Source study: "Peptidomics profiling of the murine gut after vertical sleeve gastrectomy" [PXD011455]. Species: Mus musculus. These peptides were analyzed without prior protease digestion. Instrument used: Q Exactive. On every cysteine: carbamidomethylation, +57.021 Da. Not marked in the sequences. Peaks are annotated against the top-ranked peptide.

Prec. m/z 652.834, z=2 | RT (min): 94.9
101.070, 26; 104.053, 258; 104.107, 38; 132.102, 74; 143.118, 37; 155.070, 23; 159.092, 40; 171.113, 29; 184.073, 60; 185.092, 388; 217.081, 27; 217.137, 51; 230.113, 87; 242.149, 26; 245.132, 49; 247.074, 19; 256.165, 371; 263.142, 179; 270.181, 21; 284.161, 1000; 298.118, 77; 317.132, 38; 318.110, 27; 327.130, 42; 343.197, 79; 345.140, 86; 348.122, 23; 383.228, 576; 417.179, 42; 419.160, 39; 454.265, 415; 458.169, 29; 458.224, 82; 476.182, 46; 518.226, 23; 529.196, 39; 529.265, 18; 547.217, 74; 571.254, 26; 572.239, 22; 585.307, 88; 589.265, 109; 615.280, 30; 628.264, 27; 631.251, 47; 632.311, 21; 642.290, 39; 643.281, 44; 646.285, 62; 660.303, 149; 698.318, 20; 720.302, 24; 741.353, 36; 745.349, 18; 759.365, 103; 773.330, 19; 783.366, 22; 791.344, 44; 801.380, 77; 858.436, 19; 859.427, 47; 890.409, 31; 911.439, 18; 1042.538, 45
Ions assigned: 132.102 y1, 263.142 y2, 185.092 b2, 284.161 b3, 383.228 b4, 454.265 b5, 585.307 b6, 801.380 b8, 245.132 y2-H2O, 783.366 b8-H2O, 256.165 a3, 143.118 internal AV-CO, 171.113 internal AV, 217.081 internal DT, 230.113 internal TQ, 242.149 internal QL, 247.074 internal MD, 270.181 internal AVV, 318.110 internal AMD, 327.130 internal DTQ-H2O, 343.197 internal TQL, 345.140 internal DTQ, 348.122 internal MDT, 417.179 internal VAMD, 419.160 internal AMDT, 458.224 internal DTQL, 476.182 internal MDTQ, 101.070 immonium Q, 104.053 immonium M
Leading candidate: [Acetyl]-AAVVAMDTQLML
Probability: 99%
Elemental formula: C56H97N13O18S2; Monoisotopic mass: 1303.6516 Da; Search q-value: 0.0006; From protein: DENN domain-containing protein 10 (Dennd10, Q9D8N2); Location: 2-13; Taxon: Mus musculus; Order taken from the database: A1-A2, D7-T8, Q9-L10